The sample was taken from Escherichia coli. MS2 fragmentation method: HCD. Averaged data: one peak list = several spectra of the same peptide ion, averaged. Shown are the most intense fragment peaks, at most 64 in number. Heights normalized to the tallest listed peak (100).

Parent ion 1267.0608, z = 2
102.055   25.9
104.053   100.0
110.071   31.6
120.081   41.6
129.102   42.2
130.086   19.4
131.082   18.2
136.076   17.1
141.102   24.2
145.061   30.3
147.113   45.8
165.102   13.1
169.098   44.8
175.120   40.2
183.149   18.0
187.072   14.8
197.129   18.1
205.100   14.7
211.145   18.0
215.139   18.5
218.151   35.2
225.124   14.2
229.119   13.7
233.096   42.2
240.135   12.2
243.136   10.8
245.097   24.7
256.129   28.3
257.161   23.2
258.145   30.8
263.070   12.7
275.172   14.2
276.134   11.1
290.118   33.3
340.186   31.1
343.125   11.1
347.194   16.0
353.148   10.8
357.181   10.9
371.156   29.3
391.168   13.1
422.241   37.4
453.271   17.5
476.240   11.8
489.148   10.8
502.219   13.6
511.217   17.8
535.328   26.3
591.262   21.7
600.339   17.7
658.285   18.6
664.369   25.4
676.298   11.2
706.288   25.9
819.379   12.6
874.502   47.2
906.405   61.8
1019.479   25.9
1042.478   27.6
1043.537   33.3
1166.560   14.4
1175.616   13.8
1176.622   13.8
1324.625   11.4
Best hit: LVMSC[Carbamidomethyl]M[Oxidation]TPASDGTFISIDDEEAK, medium, 70% / LVM[Oxidation]SC[Carbamidomethyl]MTPASDGTFISIDDEEAK, very low, 30%
From protein: NADH-quinone oxidoreductase subunit G (nuoG, P33602) | Taxon: Escherichia coli
Fragment matches, taking the likeliest candidate: {"102.055": "imm. E", "104.053": "imm. M", "120.081": "imm. F", "129.102": "y1-18", "130.086": "y1-17", "147.113": "y1", "218.151": "y2", "256.129": "internal-PAS", "347.194": "y3", "357.181": "internal-TPAS", "371.156": "internal-PASD", "476.240": "y4", "489.148": "internal-DDEE", "591.262": "b5", "706.288": "y6", "819.379": "y7", "906.405": "y8", "1019.479": "y9", "1166.560": "y10", "1324.625": "y12"}